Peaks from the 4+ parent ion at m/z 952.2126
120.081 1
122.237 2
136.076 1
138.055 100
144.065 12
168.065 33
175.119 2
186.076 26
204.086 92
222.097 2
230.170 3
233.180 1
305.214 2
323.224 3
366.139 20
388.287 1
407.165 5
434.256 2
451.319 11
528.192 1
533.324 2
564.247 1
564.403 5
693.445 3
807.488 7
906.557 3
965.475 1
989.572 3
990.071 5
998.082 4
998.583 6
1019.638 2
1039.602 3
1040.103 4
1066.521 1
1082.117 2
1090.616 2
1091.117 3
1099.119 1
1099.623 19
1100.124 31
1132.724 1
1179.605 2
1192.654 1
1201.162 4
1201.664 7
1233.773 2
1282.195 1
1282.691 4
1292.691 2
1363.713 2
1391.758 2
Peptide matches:
* [+304.2071]-EVNDTLLVNELK[+304.2071] plus an N-glycan near 1810 Da; its composition is open, taking the precursor as the M+1 isotope peak | 90%
Observed mass: 3804.821 Da
Fragment annotation:
- HexNAc fragment, 138.055
- HexNAc fragment, 144.065
- HexNAc-2H2O, 168.065
- HexNAc-H2O, 186.076
- HexNAc, 204.086
- cleaved tag, 305.214
- HexHexNAc, 366.139
- b1, 434.256
- y1, 451.319
- Hex2HexNAc, 528.192
- b2, 533.324
- y2, 564.403
- y3, 693.445
- y4, 807.488
- y5, 906.557
- Y0^2, 998.082
- Y0^2 isotope, 998.583
- y6, 1019.638
- Y1^2, 1099.623
- Y1^2 isotope, 1100.124
- y7, 1132.724
- Y2^2, 1201.162
- Y2^2 isotope, 1201.664
- y8, 1233.773
- Y3^2, 1282.195
- Y3^2 isotope, 1282.691

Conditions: Species of origin: Homo sapiens. The protease here was trypsin. Instrument used: Orbitrap Exploris 480. Fragmentation used: HCD.